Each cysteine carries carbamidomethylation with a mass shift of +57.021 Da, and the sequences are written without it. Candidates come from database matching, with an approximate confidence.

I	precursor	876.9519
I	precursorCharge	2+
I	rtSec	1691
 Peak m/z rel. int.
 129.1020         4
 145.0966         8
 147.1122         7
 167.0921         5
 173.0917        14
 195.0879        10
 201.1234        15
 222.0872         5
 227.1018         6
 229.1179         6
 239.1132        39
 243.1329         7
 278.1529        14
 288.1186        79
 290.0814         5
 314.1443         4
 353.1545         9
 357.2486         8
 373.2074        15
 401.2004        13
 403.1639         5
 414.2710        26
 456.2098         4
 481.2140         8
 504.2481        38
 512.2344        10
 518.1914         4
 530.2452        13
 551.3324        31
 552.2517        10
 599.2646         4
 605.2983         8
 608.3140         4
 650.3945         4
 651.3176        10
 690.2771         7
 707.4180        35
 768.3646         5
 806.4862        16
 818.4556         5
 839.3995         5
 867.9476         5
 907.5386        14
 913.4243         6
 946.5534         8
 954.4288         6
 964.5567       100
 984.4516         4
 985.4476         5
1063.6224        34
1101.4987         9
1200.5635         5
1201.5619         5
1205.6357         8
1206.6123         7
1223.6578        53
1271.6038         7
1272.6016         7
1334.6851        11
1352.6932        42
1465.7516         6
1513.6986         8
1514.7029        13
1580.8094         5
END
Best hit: TADIECVGTVGVHGPIK (99%)
PTMs: only the fixed ones
Bonds covered: 14 of 16
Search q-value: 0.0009
Source protein: LUD domain-containing protein (HMP0721_2472, E6MKD6)
Taxon: Pseudoramibacter alactolyticus
Observed mass: 1751.889 Da
Assignments: 129.1020 y_1-H2O; 145.0966 a_2; 147.1122 y_1; 167.0921 internal HG-CO; 173.0917 b_2; 195.0879 internal HG; 201.1234 internal TV; 229.1179 internal DI; 243.1329 internal IE; 288.1186 b_3; 290.0814 internal EC; 357.2486 y_3; 373.2074 a_4; 401.2004 b_4; 403.1639 internal IEC; 414.2710 y_4; 512.2344 b_5-H2O; 518.1914 internal DIEC; 530.2452 b_5; 551.3324 y_5; 650.3945 y_6; 690.2771 b_6; 707.4180 y_7; 806.4862 y_8; 867.9476 p-H2O 2+; 907.5386 y_9; 946.5534 y_10-H2O; 964.5567 y_10; 1063.6224 y_11; 1205.6357 y_12-H2O; 1223.6578 y_12; 1334.6851 y_13-H2O; 1352.6932 y_13; 1580.8094 y_15
Probable co-eluting peptide: THNQAVFDAYTPEMK, 2+, precursor 876.41. Ions: 239.1132 b_2; 278.1529 y_2; 353.1545 b_3; 481.2140 b_4; 504.2481 y_4; 552.2517 b_5; 605.2983 y_5; 651.3176 b_6; 839.3995 y_7; 984.4516 b_9; 1200.5635 y_10; 1271.6038 y_11; 1513.6986 y_13

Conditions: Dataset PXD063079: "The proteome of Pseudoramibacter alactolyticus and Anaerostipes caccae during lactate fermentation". Species in the dataset: Anaerostipes caccae and Pseudoramibacter alactolyticus. Conditions of this sample: material: cells; time: mid-exponential phase. Digestion: trypsin. MS2 spectra: HCD, acquired on Q Exactive.